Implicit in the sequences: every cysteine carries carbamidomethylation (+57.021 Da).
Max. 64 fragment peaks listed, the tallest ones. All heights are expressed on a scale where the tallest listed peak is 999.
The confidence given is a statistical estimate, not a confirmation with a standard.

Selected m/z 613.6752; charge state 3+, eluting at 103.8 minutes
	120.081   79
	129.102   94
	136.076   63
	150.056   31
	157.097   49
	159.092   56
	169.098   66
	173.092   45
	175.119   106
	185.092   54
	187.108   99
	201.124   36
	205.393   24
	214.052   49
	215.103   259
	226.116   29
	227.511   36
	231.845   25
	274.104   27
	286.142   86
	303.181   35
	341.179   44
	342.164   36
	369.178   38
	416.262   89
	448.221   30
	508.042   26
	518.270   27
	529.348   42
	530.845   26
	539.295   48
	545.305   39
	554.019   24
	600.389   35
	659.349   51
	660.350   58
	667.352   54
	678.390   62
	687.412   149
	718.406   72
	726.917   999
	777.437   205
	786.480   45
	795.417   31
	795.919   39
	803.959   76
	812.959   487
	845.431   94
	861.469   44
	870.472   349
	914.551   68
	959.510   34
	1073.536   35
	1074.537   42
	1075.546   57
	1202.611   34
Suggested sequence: VDATPGRLN(deam)QVSALIQR, probability 80% or VDATPGRLNQ(deam)VSALIQR, probability 10%
Same sequence; the site is what is uncertain.
Observed mass: 1838.004 Da
Ion assignments (top candidate): {"AT internal": 173.092, "y1": 175.119, "a2": 187.108, "b2": 215.103, "b3": 286.142, "y2": 303.181, "b4-H2O": 369.178, "y3": 416.262, "b10-H2O^2": 518.270, "y4": 529.348, "PGRLN(deam) internal": 539.295, "y5": 600.389, "PGRLN(deam)Q internal": 667.352, "y12^2": 678.390, "y6": 687.412, "y13-NH3^2": 718.406, "y13^2": 726.917, "y14^2": 777.437, "y7": 786.480, "y15-H2O^2": 803.959, "y15^2": 812.959, "y16-H2O^2": 861.469, "y16^2": 870.472, "y8": 914.551}

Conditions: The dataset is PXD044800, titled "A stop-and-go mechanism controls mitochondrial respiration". In terms of species, the sample is from Saccharomyces cerevisiae. Conditions of this sample: material: mitochondria. The proteins underwent trypsin digestion. Spectra from Orbitrap Exploris 480.